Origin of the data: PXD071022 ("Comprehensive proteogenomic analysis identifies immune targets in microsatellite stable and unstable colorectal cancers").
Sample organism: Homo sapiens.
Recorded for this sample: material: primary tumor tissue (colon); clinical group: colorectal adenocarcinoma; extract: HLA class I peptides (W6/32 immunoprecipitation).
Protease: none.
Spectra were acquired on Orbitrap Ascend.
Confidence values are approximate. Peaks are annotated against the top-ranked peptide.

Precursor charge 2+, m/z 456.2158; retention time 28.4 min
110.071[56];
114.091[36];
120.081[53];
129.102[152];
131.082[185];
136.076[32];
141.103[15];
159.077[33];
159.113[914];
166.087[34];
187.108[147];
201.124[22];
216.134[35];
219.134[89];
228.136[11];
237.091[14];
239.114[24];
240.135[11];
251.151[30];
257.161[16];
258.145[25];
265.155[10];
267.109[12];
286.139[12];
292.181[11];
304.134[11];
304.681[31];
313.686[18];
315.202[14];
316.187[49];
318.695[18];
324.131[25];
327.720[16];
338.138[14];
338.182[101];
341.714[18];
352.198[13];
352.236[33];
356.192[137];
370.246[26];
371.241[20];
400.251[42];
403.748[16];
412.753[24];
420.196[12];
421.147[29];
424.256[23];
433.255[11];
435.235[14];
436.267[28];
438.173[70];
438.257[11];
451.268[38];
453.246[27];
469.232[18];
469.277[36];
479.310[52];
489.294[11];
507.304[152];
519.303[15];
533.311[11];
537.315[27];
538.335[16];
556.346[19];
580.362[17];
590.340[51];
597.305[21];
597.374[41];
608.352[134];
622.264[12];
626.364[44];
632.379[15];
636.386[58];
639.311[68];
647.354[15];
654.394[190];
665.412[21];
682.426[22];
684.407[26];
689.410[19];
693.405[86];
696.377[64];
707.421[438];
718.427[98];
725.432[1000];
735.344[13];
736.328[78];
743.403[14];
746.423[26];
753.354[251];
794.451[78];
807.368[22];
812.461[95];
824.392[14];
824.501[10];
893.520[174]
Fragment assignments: y2 at 219.13, y3 at 316.19, y4 at 453.25, y6 at 639.31, y7 at 753.35, y8 at 824.39, b2 at 159.08, y1-18 at 114.09, y2-18 at 201.12, y4-18 at 435.24, y7-18 at 735.34, y7-17 at 736.33, y8-17 at 807.37, a2 at 131.08, H immonium at 110.07
Rank 1: SANGEHPSL
How sure: strong, 90%
Not ruled out: none
Modifications: none
Molecular formula: C37H58N12O15
Theoretical neutral mass: 910.4145 Da
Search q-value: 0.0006
From protein: Polypeptide N-acetylgalactosaminyltransferase 3 (GALNT3, Q14435)
Location: 607-615
Taxon: Homo sapiens
Neutral mass: 910.417 Da
Probably co-isolated: SVAGKIHTV (2+), giving b2 at 187.11, b3 at 258.15, y3 at 356.19, y4 at 469.28, b6 at 556.35, y5 at 597.37, y6 at 654.39, b7 at 693.41, y7 at 725.43, b8 at 794.45, y8 at 824.50